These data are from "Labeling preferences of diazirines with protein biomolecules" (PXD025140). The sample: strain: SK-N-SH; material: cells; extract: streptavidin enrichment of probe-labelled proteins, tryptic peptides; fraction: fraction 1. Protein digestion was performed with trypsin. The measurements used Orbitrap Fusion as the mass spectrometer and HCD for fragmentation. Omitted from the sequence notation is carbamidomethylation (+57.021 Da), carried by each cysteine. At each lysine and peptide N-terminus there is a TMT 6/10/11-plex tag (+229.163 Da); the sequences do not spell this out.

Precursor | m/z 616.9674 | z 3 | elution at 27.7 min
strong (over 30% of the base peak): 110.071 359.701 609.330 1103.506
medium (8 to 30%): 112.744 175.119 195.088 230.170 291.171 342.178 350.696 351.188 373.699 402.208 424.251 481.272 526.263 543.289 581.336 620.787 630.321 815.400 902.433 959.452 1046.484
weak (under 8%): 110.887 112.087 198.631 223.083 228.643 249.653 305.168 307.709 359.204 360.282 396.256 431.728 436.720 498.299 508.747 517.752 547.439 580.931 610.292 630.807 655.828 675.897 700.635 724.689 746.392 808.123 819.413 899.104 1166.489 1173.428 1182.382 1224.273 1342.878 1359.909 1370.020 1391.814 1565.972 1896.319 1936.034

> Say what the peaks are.
y1	175.119
y3	359.204
y5	543.289
y6	630.321
y8	815.400
y9	902.433
y10	959.452
y11	1046.484
y12	1103.506
y13++	620.787
b2	424.251
b3	481.272
b4	609.330
b4++	305.168
b5	746.392
b5++	373.699
b6++	402.208
b9++	517.752
b11++	610.292
y3-NH3	342.178
y5-NH3	526.263
b7-H2O++	436.720
b9-H2O++	508.747
a2	396.256
a4	581.336
internal-HG	195.088
immonium H	110.071
immonium R-NH3	112.087
whole tag	230.170

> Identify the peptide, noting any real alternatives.
GHGQHGSGSGQSPSPSR (prob. 0.99)

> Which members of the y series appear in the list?
y1, y3, y5, y6, y8, y9, y10, y11, y12 and y13.

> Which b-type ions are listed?
b2, b3, b4, b5, b6, b9 and b11.